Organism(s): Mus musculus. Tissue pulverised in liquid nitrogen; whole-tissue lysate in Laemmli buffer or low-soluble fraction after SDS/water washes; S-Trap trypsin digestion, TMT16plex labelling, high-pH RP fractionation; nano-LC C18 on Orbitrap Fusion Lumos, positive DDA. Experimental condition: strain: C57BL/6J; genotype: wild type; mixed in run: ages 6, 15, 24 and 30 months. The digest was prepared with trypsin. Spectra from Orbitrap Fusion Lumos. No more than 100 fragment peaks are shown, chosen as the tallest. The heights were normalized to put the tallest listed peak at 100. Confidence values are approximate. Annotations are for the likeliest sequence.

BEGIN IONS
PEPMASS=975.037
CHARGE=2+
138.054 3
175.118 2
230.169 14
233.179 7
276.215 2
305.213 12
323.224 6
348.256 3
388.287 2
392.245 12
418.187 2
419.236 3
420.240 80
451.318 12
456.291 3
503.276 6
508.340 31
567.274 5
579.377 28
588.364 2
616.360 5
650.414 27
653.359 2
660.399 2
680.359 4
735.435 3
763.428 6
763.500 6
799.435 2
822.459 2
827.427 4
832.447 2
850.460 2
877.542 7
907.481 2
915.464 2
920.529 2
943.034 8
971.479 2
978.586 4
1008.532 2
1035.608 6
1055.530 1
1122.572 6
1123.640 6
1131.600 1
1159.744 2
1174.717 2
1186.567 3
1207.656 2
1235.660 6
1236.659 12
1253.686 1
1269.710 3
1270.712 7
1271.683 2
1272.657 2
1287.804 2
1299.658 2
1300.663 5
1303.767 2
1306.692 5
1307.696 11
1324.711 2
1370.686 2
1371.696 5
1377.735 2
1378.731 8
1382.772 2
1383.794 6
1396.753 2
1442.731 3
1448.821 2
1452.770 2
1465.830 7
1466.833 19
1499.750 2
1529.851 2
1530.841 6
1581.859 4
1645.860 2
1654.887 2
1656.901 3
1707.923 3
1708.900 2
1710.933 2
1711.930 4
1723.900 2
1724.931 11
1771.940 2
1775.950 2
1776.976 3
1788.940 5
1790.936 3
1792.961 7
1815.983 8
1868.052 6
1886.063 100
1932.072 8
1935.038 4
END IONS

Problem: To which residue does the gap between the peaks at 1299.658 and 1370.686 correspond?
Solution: A gap of 71.028 fits alanine (A), residue mass 71.037.

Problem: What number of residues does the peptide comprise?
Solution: The peptide is 13 residues long.

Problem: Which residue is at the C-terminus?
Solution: The residue is lysine (K).

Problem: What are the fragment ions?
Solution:
ion	m/z
y1	451.318
y2	508.340
y3	579.377
y4	650.414
y5	763.500
y6	877.542
y7	978.586
y8	1035.608
y10	1269.710
b1	420.240
b2	567.274
b3	680.359
b4	827.427
b6	971.479
b8	1186.567
b9	1299.658
b10	1370.686
y12-CH4SO	1465.830
b2-CH4SO	503.276
b3-CH4SO	616.360
b4-CH4SO	763.428
b5-CH4SO	850.460
b6-CH4SO	907.481
b7-CH4SO	1008.532
b8-CH4SO	1122.572
b9-CH4SO	1235.660
b10-CH4SO	1306.692
b11-CH4SO	1377.735
a1	392.245
a4	799.435
precursor-CH4SO²⁺	943.034
cleaved tag	305.213

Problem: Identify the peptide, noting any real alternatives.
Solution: (+304.21)-N(+0.98)M(+15.99)LFSGTNIAAGK(+304.21) (99%)